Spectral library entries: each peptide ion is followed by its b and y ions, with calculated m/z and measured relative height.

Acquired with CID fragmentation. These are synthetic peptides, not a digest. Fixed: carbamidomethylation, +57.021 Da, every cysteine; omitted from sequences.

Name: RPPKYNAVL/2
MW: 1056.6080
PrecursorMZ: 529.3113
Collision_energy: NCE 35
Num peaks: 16
231.170 3 y2+
240.158 1 b4++
254.161 14 b2+
351.214 3 b3+
378.711 9 b6++
414.230 9 b7++
416.250 3 y4+
451.261 2 y8++
463.764 100 b8++
479.309 17 b4+
642.372 7 b5+
756.415 6 b6+
804.461 2 y7+
827.452 8 b7+
901.514 3 y8+
926.521 2 b8+

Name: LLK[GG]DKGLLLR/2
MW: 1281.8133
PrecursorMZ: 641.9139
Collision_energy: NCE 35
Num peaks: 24
227.175 2 b2+
288.203 5 y2+
350.247 2 y6++
356.721 2 b5++
385.232 1 b6++
401.287 9 y3+
407.761 3 y7++
441.774 6 b7++
469.313 30 b3+
498.316 2 b8++
514.371 5 y4+
528.830 100 y8++
554.858 10 b9++
571.393 32 y5+
584.340 42 b4+
585.372 59 y9++
699.488 34 y6+
712.435 6 b5+
769.457 5 b6+
814.515 44 y7+
882.541 10 b7+
995.625 4 b8+
1056.652 12 y8+
1108.709 11 b9+

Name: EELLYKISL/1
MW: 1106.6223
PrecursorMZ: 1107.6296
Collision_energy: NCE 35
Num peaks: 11
372.177 4 b3+
460.313 8 y4+
485.261 6 b4+
623.376 9 y5+
648.324 20 b5+
736.460 3 y6+
776.419 10 b6+
849.544 5 y7+
889.503 100 b7+
976.535 30 b8+
978.587 2 y8+

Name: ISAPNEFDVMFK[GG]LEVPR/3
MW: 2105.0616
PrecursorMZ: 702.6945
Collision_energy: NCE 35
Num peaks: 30
201.123 3 b2+
272.160 35 b3+
371.240 28 y3+
428.256 8 y6++
483.256 1 b5+
500.283 24 y4+
501.790 21 y7++
567.310 14 y8++
612.299 80 b6+
613.367 41 y5+
616.845 12 y9++
674.358 19 y10++
747.358 10 b12++
759.367 5 b7+
803.900 4 b13++
812.414 4 y12++
855.505 9 y6+
868.422 5 b14++
869.435 8 y13++
874.394 10 b8+
917.961 100 y14++
953.480 55 y15++
966.482 3 b16++
973.463 10 b9+
996.996 30 y16++
1002.573 11 y7+
1104.503 6 b10+
1133.614 4 y8+
1232.682 3 y9+
1251.571 4 b11+

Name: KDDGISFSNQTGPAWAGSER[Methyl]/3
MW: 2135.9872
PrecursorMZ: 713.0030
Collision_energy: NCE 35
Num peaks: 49
244.129 2 b2+
267.138 1 y5++
318.177 2 y2+
359.156 4 b3+
360.177 6 y6++
382.185 2 b7++
395.696 3 y7++
405.209 7 y3+
416.178 3 b4+
444.222 51 y8++
462.231 77 y4+
472.733 44 y9++
482.722 2 b9++
523.257 18 y10++
529.262 28 b5+
533.268 81 y5+
546.751 12 b10++
587.286 6 y11++
597.275 26 b11++
616.294 32 b6+
625.786 40 b12++
644.307 14 y12++
674.312 6 b13++
687.823 34 y13++
719.347 37 y6+
761.358 33 y14++
763.362 21 b7+
790.384 9 y7+
802.871 31 b15++
804.874 51 y15++
838.389 53 b16++
850.394 3 b8+
861.416 8 y16++
866.900 8 b17++
887.437 100 y8+
889.926 9 y17++
910.416 8 b18++
944.458 59 y9+
947.440 2 y18++
964.437 11 b9+
974.937 4 b19++
1004.953 4 y19++
1045.506 23 y10+
1092.496 12 b10+
1173.565 1 y11+
1193.543 17 b11+
1250.565 22 b12+
1287.608 2 y12+
1418.655 4 b14+

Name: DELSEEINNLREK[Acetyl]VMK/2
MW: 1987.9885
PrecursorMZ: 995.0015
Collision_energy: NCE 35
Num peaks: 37
278.153 1 y2+
358.161 8 b3+
377.222 9 y3+
445.193 5 b4+
530.303 1 y8++
547.327 14 y4+
574.235 3 b5+
587.324 3 y9++
643.866 6 y10++
657.320 3 b11++
676.370 13 y5+
703.278 10 b6+
708.387 14 y11++
721.842 2 b12++
772.909 9 y12++
806.894 21 b13++
816.362 36 b7+
832.471 23 y6+
856.429 10 b14++
872.967 53 y14++
921.949 4 b15++
930.405 6 b8+
937.488 100 y15++
945.555 14 y7+
1044.448 7 b9+
1059.598 16 y8+
1157.532 13 b10+
1173.641 35 y9+
1286.725 20 y10+
1313.633 13 b11+
1415.767 11 y11+
1442.676 14 b12+
1544.810 4 y12+
1612.781 13 b13+
1631.842 3 y13+
1711.850 28 b14+
1842.890 11 b15+

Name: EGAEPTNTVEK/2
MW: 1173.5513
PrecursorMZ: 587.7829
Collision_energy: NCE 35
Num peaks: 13
258.108 4 b3+
276.155 3 y2+
375.224 2 y3+
387.151 10 b4+
394.711 19 y7++
459.232 2 y8++
476.271 5 y4+
494.751 1 y9++
691.362 3 y6+
788.415 100 y7+
899.411 1 b9+
917.457 6 y8+
1028.453 1 b10+

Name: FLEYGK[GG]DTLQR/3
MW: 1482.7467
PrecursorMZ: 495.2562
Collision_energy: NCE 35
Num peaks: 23
175.119 2 y1+
259.158 1 y4++
261.160 35 b2+
303.178 10 y2+
316.672 1 y5++
390.202 14 b3+
416.262 14 y3+
426.716 7 b6++
437.741 5 y6++
466.251 26 y7++
484.230 10 b7++
517.309 10 y4+
534.753 4 b8++
547.783 35 y8++
553.266 5 b4+
591.295 2 b9++
610.287 2 b5+
612.304 100 y9++
632.336 17 y5+
655.325 1 b10++
668.846 14 y10++
852.425 1 b6+
931.496 2 y7+

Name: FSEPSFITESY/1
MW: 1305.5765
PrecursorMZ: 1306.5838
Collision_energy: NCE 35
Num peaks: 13
461.203 2 b4+
548.235 1 b5+
612.288 5 y5+
695.304 7 b6+
759.356 8 y6+
808.388 43 b7+
846.388 2 y7+
909.435 13 b8+
943.441 100 y8+
1038.478 52 b9+
1072.483 14 y9+
1125.510 45 b10+
1159.515 1 y10+